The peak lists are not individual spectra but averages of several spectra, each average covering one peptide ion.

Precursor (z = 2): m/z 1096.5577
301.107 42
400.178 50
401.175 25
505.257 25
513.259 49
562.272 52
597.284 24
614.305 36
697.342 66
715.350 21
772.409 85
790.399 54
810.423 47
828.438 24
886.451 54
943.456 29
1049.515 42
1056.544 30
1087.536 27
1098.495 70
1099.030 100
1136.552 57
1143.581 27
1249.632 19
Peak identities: 301.107 is b3 | 400.178 is b4 | 401.175 is b4 isotope | 505.257 is y5 | 513.259 is b5 | 562.272 is y6 | 597.284 is b6-NH3 | 614.305 is b6 | 697.342 is b7-H2O | 715.350 is b7 | 772.409 is y8 | 810.423 is b8-H2O | 828.438 is b8 | 886.451 is y9 | 943.456 is b9 | 1049.515 is y10 | 1056.544 is b10 | 1087.536 is precursor-H2O++ | 1136.552 is y11 | 1143.581 is b11 | 1249.632 is y12
Putative peptide: DNAVLTTLDLSYNPIGSDGVK
Confidence in the match: confident, 99%
Modifications: none
Elemental formula: C95H154N24O35
Bonds covered: 13 of 20
Order taken from the database: D1-A3, P14-I15, S17-K21

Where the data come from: The material is from Zea mays. The experiment used CID for fragmentation.